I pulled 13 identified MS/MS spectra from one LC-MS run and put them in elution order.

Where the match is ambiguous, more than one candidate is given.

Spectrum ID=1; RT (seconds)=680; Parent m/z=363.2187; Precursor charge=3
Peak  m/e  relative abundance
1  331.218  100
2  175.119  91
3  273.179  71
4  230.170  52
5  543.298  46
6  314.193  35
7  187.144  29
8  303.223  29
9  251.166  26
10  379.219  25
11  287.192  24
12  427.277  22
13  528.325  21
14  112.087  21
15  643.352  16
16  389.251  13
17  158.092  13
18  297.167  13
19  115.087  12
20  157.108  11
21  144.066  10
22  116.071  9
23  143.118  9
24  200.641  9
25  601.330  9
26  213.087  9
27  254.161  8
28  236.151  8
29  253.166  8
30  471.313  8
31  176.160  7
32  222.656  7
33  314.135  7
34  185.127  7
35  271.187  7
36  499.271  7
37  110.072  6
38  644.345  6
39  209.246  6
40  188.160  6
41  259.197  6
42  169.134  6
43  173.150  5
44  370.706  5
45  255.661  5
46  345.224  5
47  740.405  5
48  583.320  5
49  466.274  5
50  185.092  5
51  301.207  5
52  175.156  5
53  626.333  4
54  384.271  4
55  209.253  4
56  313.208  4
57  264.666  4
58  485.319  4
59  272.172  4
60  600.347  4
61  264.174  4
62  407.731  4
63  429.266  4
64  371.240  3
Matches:
  (+229.16)-TPDTIRR - 0.98
Mods: a TMT 6/10/11-plex tag on the N-terminus
Chemical formula: C43[13C]4H83N14[15N]O14
Intensity explained: 67%
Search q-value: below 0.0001
Labelled peaks:
  112.087 immonium R-NH3
  157.108 y1-H2O
  158.092 y1-NH3
  175.119 y1
  185.092 internal PD-CO
  213.087 internal PD
  222.656 y3++
  230.170 cleaved tag
  264.174 y4-H2O++
  264.666 y4-NH3++
  273.179 y4++
  303.223 a1
  313.208 y2-H2O
  314.135 internal PDT
  314.193 y2-NH3
  331.218 b1
  370.706 y6-NH3++
  371.240 internal TIR
  379.219 y6++
  427.277 y3-NH3
  528.325 y4-NH3
  543.298 b3
  583.320 internal PDTIR
  626.333 b4-H2O
  643.352 y5-NH3
  644.345 b4
  740.405 y6-NH3

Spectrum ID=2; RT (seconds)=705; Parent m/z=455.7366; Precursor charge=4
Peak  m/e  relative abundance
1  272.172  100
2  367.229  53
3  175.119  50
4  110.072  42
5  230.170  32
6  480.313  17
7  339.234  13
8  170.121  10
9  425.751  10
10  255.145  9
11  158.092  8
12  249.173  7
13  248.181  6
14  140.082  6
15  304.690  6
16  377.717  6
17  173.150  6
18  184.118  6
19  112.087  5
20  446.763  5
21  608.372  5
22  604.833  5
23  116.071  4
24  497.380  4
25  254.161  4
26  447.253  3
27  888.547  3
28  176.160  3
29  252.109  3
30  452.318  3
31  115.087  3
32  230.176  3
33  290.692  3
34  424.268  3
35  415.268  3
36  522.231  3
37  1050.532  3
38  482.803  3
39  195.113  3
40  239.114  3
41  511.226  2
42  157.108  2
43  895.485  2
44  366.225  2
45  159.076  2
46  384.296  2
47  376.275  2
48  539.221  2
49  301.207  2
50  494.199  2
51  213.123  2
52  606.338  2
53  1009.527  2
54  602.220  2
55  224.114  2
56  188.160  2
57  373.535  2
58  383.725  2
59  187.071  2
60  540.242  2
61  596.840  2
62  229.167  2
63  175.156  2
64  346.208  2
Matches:
  (+229.16)-HLQTGENHTSVDPR - 0.99
Mods: a TMT 6/10/11-plex tag on the N-terminus
Chemical formula: C73[13C]4H123N24[15N]O26
Intensity explained: 74%
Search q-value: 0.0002
Labelled peaks:
  110.072 immonium H
  112.087 immonium R-NH3
  157.108 y1-H2O
  158.092 y1-NH3
  159.076 internal TG
  175.119 y1
  184.118 b1++
  187.071 internal GE
  224.114 internal NH-CO
  230.170 cleaved tag
  239.114 internal HT
  252.109 internal NH
  254.161 y2-H2O
  255.145 y2-NH3
  272.172 y2
  304.690 b3++
  339.234 a1
  346.208 b4-H2O++
  367.229 b1
  383.725 b5++
  452.318 a2
  480.313 b2
  608.372 b3
  895.485 b6
  1009.527 b7

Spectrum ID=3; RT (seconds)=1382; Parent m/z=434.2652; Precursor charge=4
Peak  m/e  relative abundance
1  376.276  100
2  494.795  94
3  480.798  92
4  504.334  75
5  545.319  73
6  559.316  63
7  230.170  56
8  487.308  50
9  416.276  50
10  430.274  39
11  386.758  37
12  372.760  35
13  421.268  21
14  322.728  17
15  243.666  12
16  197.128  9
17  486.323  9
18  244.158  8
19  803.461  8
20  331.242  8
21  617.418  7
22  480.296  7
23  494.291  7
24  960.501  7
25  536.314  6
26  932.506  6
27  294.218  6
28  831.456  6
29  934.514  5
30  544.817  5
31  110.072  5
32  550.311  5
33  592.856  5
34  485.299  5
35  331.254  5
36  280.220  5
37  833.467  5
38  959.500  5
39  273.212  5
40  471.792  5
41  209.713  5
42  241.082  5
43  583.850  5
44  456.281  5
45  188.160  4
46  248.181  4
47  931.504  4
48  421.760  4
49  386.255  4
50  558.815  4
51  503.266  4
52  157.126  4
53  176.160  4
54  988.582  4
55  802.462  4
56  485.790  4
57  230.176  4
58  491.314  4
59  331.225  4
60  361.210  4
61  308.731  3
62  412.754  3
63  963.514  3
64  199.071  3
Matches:
  (+229.16)-K(+229.16)GQSEEIQK(+229.16) - 0.99
Mods: a TMT 6/10/11-plex tag on the N-terminus, a TMT 6/10/11-plex tag on K1 and a TMT 6/10/11-plex tag on K9
Chemical formula: C67[13C]12H135N16[15N]3O23
Intensity explained: 56%
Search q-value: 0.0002
Labelled peaks:
  230.170 cleaved tag
  244.158 y2-NH3++
  294.218 b1++
  322.728 b2++
  376.276 y1
  386.758 b3++
  421.268 b4-H2O++
  421.760 b4-NH3++
  430.274 b4++
  485.790 b5-H2O++
  486.323 y2-H2O
  487.308 y2-NH3
  494.795 b5++
  504.334 y2
  550.311 b6-H2O++
  559.316 b6++
  617.418 y3
  988.582 b5

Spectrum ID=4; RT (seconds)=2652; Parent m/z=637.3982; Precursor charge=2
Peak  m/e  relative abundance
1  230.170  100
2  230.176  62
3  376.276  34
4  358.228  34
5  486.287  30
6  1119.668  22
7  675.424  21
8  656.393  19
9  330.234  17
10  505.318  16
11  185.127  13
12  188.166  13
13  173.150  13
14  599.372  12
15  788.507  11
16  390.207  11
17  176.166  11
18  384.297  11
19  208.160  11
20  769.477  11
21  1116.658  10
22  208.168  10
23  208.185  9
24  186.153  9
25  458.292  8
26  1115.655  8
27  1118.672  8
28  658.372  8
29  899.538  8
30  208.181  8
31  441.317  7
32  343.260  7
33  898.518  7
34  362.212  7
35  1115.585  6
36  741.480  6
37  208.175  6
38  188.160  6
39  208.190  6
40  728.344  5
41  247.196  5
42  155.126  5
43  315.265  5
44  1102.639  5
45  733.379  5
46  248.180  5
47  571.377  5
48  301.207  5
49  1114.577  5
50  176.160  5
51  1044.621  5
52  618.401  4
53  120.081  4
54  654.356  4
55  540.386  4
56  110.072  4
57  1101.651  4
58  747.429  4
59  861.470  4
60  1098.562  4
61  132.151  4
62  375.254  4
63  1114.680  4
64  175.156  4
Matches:
  (+229.16)-QQLGIEK(+229.16) - 0.95
  (+229.16)-QQLGLEK(+229.16) - 0.05
Mods: a TMT 6/10/11-plex tag on the N-terminus and a TMT 6/10/11-plex tag on K7
Chemical formula: C51[13C]8H102N12[15N]2O16
Intensity explained: 47%
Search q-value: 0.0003
Labelled peaks for the leading candidate:
  230.170 cleaved tag
  330.234 a1
  358.228 b1
  376.276 y1
  458.292 a2
  486.287 b2
  505.318 y2
  571.377 a3
  599.372 b3
  618.401 y3
  656.393 b4
  675.424 y4
  741.480 a5
  769.477 b5
  788.507 y5
  898.518 b6
  899.538 y6-NH3

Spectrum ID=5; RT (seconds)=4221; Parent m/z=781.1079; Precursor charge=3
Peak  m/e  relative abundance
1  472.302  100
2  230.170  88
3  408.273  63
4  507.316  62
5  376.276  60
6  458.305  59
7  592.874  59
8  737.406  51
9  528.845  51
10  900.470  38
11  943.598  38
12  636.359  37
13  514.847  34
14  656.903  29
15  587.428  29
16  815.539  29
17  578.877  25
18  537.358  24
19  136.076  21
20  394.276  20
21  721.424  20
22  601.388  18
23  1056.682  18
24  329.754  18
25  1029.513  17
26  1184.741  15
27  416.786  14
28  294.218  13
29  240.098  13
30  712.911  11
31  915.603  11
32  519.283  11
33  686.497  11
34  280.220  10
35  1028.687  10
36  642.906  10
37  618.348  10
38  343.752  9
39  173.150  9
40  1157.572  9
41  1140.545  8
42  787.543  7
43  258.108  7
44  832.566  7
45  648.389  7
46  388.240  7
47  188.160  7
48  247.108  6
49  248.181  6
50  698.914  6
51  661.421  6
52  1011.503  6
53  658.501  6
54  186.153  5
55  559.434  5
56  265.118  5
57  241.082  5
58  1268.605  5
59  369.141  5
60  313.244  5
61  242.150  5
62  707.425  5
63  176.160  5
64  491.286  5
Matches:
  (+229.16)-K(+229.16)VEQLQQEYTEMK(+229.16) - 0.99
Mods: a TMT 6/10/11-plex tag on the N-terminus, a TMT 6/10/11-plex tag on K1 and a TMT 6/10/11-plex tag on K13
Chemical formula: C95[13C]12H176N21[15N]3O31S
Intensity explained: 75%
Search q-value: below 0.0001
Labelled peaks:
  136.076 immonium Y
  230.170 cleaved tag
  240.098 internal EQ-H2O
  242.150 internal QL
  247.108 internal YT-H2O
  258.108 internal EQ
  265.118 internal YT
  294.218 b1++
  343.752 b2++
  376.276 y1
  408.273 b3++
  472.302 b4++
  507.316 y2
  528.845 b5++
  559.434 a1
  587.428 b1
  592.874 b6++
  618.348 y3-H2O
  636.359 y3
  648.389 b7-NH3++
  656.903 b7++
  658.501 a2
  686.497 b2
  712.911 b8-NH3++
  721.424 b8++
  737.406 y4
  787.543 a3
  815.539 b3
  900.470 y5
  915.603 a4
  943.598 b4
  1011.503 y6-H2O
  1028.687 a5
  1029.513 y6
  1056.682 b5
  1140.545 y7-NH3
  1157.572 y7
  1184.741 b6
  1268.605 y8-NH3

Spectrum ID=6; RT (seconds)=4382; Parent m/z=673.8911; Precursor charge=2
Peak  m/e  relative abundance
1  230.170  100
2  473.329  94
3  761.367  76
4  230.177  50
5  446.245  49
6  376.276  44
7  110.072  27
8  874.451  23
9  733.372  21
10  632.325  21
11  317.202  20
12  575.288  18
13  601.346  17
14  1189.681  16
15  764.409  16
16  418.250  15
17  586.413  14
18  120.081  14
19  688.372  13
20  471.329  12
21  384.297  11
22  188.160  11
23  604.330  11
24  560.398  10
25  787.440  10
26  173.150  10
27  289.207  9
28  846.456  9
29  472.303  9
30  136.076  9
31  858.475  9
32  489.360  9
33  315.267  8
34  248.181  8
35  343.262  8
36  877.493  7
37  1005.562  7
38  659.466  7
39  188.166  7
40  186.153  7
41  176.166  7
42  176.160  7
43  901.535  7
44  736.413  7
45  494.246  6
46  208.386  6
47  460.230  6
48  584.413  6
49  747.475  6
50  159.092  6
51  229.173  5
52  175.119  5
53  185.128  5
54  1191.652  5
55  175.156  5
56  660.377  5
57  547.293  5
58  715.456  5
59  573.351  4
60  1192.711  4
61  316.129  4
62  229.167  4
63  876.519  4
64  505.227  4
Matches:
  (+229.16)-SEWELPK(+229.16) - 0.99
Mods: a TMT 6/10/11-plex tag on the N-terminus and a TMT 6/10/11-plex tag on K7
Chemical formula: C57[13C]8H101N11[15N]2O17
Intensity explained: 55%
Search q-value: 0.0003
Labelled peaks:
  159.092 immonium W
  230.170 cleaved tag
  289.207 a1
  316.129 internal EW
  317.202 b1
  376.276 y1
  418.250 a2
  446.245 b2
  473.329 y2
  586.413 y3
  604.330 a3
  632.325 b3
  715.456 y4
  733.372 a4
  761.367 b4
  846.456 a5
  874.451 b5
  901.535 y5
Looks chimeric with: (+229.16)-TDEIVALK(+229.16), 2+, precursor 673.92. Ions: y2 489.360, y3 560.398, b3 575.288, y4 659.466, b4 688.372, b5 787.440, b6 858.475

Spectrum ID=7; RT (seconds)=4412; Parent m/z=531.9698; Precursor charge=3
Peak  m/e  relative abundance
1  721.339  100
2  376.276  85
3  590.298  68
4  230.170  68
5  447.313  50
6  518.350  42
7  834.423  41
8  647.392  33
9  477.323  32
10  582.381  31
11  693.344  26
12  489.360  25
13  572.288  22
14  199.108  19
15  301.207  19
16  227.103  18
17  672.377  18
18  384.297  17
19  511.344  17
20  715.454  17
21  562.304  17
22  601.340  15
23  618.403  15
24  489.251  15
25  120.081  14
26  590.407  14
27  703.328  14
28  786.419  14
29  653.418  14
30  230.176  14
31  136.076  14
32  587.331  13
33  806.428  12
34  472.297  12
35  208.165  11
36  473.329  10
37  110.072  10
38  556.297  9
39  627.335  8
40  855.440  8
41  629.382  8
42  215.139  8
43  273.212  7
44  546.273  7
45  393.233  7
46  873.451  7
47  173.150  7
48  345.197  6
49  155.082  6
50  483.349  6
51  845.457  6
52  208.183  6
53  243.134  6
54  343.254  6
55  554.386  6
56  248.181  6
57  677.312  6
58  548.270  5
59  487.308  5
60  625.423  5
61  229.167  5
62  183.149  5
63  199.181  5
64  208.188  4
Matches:
  (+229.16)-DGSTMLIEAAK(+229.16) - 0.99
Mods: a TMT 6/10/11-plex tag on the N-terminus and a TMT 6/10/11-plex tag on K11
Chemical formula: C63[13C]8H122N14[15N]2O22S
Intensity explained: 54%
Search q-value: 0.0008
Labelled peaks:
  215.139 internal IE-CO
  230.170 cleaved tag
  243.134 internal IE
  345.197 b1
  376.276 y1
  447.313 y2
  489.251 b3
  518.350 y3
  562.304 a4
  572.288 b4-H2O
  590.298 b4
  629.382 y4-H2O
  647.392 y4
  693.344 a5
  703.328 b5-H2O
  721.339 b5
  806.428 a6
  834.423 b6

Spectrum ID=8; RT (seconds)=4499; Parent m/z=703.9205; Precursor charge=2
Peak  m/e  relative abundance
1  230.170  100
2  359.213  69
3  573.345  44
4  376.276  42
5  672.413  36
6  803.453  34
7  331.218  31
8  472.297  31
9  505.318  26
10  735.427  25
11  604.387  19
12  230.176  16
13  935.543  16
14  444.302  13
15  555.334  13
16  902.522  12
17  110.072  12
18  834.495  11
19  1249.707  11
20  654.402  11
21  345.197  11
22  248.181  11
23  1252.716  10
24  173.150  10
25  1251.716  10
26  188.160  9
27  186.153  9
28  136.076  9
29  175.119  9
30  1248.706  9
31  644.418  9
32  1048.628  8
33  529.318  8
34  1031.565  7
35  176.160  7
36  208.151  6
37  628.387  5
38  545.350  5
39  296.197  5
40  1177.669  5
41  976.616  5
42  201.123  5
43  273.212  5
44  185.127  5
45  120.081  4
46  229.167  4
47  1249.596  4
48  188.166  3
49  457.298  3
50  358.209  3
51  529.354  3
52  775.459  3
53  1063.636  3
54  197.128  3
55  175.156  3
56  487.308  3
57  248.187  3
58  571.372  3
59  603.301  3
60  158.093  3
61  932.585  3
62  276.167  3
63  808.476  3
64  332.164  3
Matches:
  (+229.16)-EITVMVEK(+229.16) - 0.99
Mods: a TMT 6/10/11-plex tag on the N-terminus and a TMT 6/10/11-plex tag on K8
Chemical formula: C57[13C]8H113N11[15N]2O18S
Intensity explained: 71%
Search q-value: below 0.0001
Labelled peaks:
  201.123 internal TV
  230.170 cleaved tag
  331.218 a1
  332.164 internal TVM
  359.213 b1
  376.276 y1
  444.302 a2
  472.297 b2
  487.308 y2-H2O
  505.318 y2
  545.350 a3
  555.334 b3-H2O
  573.345 b3
  604.387 y3
  644.418 a4
  654.402 b4-H2O
  672.413 b4
  735.427 y4
  775.459 a5
  803.453 b5
  834.495 y5
  902.522 b6
  935.543 y6
  1031.565 b7
  1048.628 y7

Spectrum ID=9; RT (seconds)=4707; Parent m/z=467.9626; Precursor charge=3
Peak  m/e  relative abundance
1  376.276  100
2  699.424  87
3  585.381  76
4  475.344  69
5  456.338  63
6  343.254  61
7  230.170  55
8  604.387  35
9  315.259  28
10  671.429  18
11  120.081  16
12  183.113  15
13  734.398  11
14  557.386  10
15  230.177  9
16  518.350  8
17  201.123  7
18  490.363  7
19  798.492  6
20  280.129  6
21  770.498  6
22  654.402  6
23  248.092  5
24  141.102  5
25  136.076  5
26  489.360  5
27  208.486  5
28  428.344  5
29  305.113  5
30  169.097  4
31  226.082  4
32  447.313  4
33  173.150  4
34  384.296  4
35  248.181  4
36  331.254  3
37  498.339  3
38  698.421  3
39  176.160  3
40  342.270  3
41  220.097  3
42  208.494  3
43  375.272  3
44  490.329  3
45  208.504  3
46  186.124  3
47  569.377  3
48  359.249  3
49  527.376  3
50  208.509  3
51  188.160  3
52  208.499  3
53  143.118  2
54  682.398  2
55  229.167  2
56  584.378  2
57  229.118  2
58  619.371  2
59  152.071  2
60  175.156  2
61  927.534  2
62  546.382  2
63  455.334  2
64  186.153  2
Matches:
  (+229.16)-ILENVEVK(+229.16) - 0.99
Mods: a TMT 6/10/11-plex tag on the N-terminus and a TMT 6/10/11-plex tag on K8
Chemical formula: C58[13C]8H114N12[15N]2O18
Intensity explained: 76%
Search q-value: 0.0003
Labelled peaks:
  201.123 internal VE-CO
  229.118 internal VE
  230.170 cleaved tag
  315.259 a1
  343.254 b1
  359.249 y1-NH3
  376.276 y1
  428.344 a2
  456.338 b2
  475.344 y2
  557.386 a3
  585.381 b3
  604.387 y3
  671.429 a4
  682.398 b4-NH3
  699.424 b4
  770.498 a5
  798.492 b5
  927.534 b6

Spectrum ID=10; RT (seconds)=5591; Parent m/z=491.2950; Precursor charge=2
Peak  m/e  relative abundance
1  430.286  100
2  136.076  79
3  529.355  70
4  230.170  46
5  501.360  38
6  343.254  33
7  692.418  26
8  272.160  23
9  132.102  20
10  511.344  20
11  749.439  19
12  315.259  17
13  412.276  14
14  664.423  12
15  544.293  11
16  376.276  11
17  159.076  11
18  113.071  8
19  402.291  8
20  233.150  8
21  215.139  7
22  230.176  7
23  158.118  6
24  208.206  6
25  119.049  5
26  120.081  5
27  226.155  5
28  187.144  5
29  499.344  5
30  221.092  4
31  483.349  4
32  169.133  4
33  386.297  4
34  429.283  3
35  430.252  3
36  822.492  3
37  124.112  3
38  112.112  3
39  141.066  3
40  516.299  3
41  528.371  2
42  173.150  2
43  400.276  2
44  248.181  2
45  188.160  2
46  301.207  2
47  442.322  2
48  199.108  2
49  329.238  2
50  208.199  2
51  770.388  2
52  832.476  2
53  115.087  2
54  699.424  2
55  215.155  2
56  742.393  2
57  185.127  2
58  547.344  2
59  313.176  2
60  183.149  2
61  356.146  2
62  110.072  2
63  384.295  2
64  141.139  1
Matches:
  (+229.16)-ISVYGTL - 0.99
Mods: a TMT 6/10/11-plex tag on the N-terminus
Chemical formula: C43[13C]4H77N8[15N]O13
Intensity explained: 79%
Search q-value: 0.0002
Labelled peaks:
  132.102 y1
  136.076 immonium Y
  141.066 internal GT-H2O
  159.076 internal GT
  215.139 y2-H2O
  221.092 internal YG
  230.170 cleaved tag
  233.150 y2
  272.160 y3-H2O
  315.259 a1
  343.254 b1
  402.291 a2
  412.276 b2-H2O
  430.286 b2
  501.360 a3
  511.344 b3-H2O
  529.355 b3
  664.423 a4
  692.418 b4
  749.439 b5
  832.476 b6-H2O

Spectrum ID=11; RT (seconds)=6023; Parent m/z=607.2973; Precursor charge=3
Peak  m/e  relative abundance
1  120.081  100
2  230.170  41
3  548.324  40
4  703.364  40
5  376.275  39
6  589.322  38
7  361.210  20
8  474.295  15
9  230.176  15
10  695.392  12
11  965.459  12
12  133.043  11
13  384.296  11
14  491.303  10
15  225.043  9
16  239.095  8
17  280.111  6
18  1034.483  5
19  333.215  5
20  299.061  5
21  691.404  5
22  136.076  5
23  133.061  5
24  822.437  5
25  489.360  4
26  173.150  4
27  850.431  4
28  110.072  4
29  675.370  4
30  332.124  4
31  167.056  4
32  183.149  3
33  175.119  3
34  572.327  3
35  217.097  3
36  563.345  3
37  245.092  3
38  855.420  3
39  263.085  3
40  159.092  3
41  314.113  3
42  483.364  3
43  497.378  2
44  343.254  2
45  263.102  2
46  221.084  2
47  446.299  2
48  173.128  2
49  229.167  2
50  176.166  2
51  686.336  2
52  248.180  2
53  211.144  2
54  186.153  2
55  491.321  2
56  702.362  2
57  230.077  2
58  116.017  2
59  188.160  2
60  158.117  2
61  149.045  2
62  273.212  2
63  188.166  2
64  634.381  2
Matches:
  (+229.16)-MLDNFDC(+57.02)FGDK(+229.16) - 0.99
Mods: a TMT 6/10/11-plex tag on the N-terminus, carbamidomethylation on C7 and a TMT 6/10/11-plex tag on K11
Chemical formula: C74[13C]8H124N16[15N]2O24S2
Intensity explained: 72%
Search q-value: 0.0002
Labelled peaks:
  120.081 immonium F
  133.043 immonium C(cam)
  230.077 internal DN
  230.170 cleaved tag
  263.102 internal FD
  333.215 a1
  361.210 b1
  376.275 y1
  446.299 a2
  474.295 b2
  491.303 y2
  548.324 y3
  589.322 b3
  675.370 a4
  686.336 b4-NH3
  695.392 y4
  703.364 b4
  822.437 a5
  850.431 b5
  855.420 y5
  965.459 b6

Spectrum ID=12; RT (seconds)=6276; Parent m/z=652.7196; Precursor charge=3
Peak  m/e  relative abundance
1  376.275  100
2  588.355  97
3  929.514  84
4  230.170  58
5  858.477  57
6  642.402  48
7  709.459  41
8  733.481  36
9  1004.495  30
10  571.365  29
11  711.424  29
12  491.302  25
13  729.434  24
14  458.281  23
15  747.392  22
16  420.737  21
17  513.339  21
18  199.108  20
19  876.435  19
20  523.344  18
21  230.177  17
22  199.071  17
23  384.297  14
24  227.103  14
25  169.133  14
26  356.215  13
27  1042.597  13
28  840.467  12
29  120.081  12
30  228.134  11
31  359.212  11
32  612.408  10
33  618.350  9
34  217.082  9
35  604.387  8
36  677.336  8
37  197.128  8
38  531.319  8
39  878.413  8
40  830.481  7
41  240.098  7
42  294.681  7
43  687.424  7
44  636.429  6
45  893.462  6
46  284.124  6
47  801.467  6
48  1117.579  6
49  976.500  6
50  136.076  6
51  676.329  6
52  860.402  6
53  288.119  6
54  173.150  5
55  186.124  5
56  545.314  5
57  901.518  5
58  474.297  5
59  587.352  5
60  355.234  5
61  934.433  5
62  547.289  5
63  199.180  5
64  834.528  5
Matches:
  (+229.16)-EVLASEAILNVPDK(+229.16) - 0.99
Mods: a TMT 6/10/11-plex tag on the N-terminus and a TMT 6/10/11-plex tag on K14
Chemical formula: C82[13C]8H152N18[15N]2O27
Intensity explained: 61%
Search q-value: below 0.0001
Labelled peaks:
  169.133 internal VP-CO
  197.128 internal VP
  199.071 internal SE-H2O
  217.082 internal SE
  228.134 internal LN
  230.170 cleaved tag
  288.119 internal ASE
  294.681 y3++
  359.212 b1
  376.275 y1
  458.281 b2
  491.302 y2
  571.365 b3
  588.355 y3
  642.402 b4
  687.424 y4
  711.424 b5-H2O
  729.434 b5
  801.467 y5
  830.481 a6
  840.467 b6-H2O
  858.477 b6
  901.518 a7
  929.514 b7
  1042.597 b8

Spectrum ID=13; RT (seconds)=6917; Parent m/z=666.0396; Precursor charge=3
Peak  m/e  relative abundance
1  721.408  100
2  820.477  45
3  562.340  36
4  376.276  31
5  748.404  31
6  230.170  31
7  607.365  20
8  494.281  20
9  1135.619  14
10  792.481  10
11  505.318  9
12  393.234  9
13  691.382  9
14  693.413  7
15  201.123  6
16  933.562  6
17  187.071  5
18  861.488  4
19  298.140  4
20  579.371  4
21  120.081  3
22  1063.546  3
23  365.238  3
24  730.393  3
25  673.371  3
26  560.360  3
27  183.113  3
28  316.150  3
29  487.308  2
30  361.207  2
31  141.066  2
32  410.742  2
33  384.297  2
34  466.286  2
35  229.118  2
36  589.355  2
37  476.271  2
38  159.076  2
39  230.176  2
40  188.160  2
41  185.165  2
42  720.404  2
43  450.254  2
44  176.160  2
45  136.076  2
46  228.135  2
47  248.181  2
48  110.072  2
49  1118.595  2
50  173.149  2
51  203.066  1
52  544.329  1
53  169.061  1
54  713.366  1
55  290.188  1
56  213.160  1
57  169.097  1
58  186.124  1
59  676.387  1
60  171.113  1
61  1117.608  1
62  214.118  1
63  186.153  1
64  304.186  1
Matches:
  (+229.16)-YTLNVLSDLGEGEK(+229.16) - 0.99
Mods: a TMT 6/10/11-plex tag on the N-terminus and a TMT 6/10/11-plex tag on K14
Chemical formula: C83[13C]8H148N18[15N]2O29
Intensity explained: 92%
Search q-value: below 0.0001
Labelled peaks:
  136.076 immonium Y
  159.076 internal GE-CO
  169.061 internal GE-H2O
  171.113 internal LG
  183.113 internal LS-H2O
  185.165 internal VL-CO
  186.124 internal NV-CO
  187.071 internal GE
  201.123 internal LS
  203.066 internal SD
  213.160 internal VL
  214.118 internal NV
  228.135 internal LN
  229.118 internal DL
  230.170 cleaved tag
  298.140 internal LSD-H2O
  316.150 internal LSD
  365.238 a1
  376.276 y1
  393.234 b1
  466.286 a2
  476.271 b2-H2O
  487.308 y2-H2O
  494.281 b2
  505.318 y2
  544.329 y3-H2O
  562.340 y3
  579.371 a3
  589.355 b3-H2O
  607.365 b3
  673.371 y4-H2O
  691.382 y4
  693.413 a4
  721.408 b4
  730.393 y5-H2O
  748.404 y5
  792.481 a5
  820.477 b5
  861.488 y6
  933.562 b6
  1063.546 y8
  1117.608 b8-H2O
  1118.595 b8-NH3
  1135.619 b8

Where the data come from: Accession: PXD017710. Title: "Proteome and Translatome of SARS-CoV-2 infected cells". Sample origin: Homo sapiens. Conditions of this sample: run type: fraction series; material: cells; fraction: 4. Enzyme: trypsin. MS2 spectra: HCD, acquired on Q Exactive HF.